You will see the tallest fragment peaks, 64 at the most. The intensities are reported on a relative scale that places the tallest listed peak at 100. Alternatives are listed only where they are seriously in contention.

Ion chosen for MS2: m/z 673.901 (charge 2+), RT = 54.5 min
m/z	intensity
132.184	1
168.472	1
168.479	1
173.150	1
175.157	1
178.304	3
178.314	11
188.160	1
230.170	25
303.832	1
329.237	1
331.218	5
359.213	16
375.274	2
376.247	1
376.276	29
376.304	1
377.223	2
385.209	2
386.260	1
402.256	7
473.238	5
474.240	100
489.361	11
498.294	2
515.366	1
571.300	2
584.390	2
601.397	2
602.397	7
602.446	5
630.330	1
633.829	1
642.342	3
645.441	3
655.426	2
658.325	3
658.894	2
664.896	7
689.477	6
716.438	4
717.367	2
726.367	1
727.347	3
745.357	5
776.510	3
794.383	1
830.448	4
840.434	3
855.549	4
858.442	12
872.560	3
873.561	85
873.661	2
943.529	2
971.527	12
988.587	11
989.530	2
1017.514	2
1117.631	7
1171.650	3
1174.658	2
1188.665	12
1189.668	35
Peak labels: cleaved tag (230.170) | a_1 (331.218) | b_1 (359.213) | y_1 (376.276) | internal-PSSL (385.209) | b_2 (474.240) | y_2 (489.361) | internal-PSSLI (498.294) | y_3 (602.446) | a_4 (630.330) | b_4 (658.325) | prec-H2O(2+) (664.896) | y_4 (689.477) | a_5 (717.367) | b_5-H2O (727.347) | b_5 (745.357) | y_5 (776.510) | a_6 (830.448) | b_6-H2O (840.434) | y_6-H2O (855.549) | b_6 (858.442) | y_6 (873.561) | a_7 (943.529) | b_7 (971.527) | y_7 (988.587)
Possible sequences:
- [TMT6plex]-EDPSSLIK[TMT6plex] (0.99)
Intensity explained: 71%
Bond coverage: 7 of 7
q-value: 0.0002
Observed mass: 1345.787 Da
Order not shown by the fragments: none

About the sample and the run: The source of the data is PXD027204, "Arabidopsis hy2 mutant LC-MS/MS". The sample under study is from Arabidopsis thaliana. Recorded for this sample: strain: Col-4; material: seedlings; genotype: wild type; medium: half-strength Murashige and Skoog, 1% sucrose, agar; fraction: 5. Digested with trypsin. Fragmentation by HCD; spectra measured on Orbitrap Fusion Lumos.